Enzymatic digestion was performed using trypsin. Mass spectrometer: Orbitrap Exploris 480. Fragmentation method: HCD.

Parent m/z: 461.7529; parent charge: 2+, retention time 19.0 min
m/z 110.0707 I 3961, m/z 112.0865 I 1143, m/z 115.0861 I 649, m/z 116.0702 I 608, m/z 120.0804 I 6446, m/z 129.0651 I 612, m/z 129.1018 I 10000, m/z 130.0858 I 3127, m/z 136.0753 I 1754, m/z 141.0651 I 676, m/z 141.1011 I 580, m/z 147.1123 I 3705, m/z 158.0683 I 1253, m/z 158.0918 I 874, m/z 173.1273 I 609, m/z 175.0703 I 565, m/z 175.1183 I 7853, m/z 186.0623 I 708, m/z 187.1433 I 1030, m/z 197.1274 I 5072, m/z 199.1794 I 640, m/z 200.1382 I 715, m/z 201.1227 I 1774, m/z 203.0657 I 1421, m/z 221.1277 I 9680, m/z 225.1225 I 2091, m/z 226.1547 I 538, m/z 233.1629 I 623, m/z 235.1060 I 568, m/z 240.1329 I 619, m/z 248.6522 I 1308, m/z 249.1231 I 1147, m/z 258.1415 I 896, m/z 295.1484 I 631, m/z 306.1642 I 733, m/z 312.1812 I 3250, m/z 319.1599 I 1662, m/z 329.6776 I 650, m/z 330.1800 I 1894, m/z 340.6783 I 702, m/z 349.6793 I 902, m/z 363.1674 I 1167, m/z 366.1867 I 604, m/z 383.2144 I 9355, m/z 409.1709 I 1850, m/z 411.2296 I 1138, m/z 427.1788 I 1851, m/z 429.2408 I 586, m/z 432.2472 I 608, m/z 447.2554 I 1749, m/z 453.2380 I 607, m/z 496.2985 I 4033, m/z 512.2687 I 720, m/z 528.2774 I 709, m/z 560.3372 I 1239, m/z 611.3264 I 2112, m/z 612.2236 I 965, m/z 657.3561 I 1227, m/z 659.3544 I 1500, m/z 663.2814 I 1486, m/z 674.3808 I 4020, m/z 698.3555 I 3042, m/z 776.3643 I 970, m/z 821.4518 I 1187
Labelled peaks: 120.08 = imm. F, 129.10 = y1-H2O, 130.09 = y1-NH3, 147.11 = y1, 221.13 = a2, 249.12 = b2, 319.16 = y3, 363.17 = b3, 411.23 = y7++, 429.24 = y4-H2O, 447.26 = y4, 453.24 = p-NH3++, 560.34 = y5, 657.36 = y6-NH3, 674.38 = y6, 821.45 = y7
Suggested sequence: TFNLKGDK (99%)
Modifications: none | Share of listed intensity explained: 39% | Bond coverage: 6 of 7 | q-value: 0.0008 | Order not fixed by the main ion series: G6-D7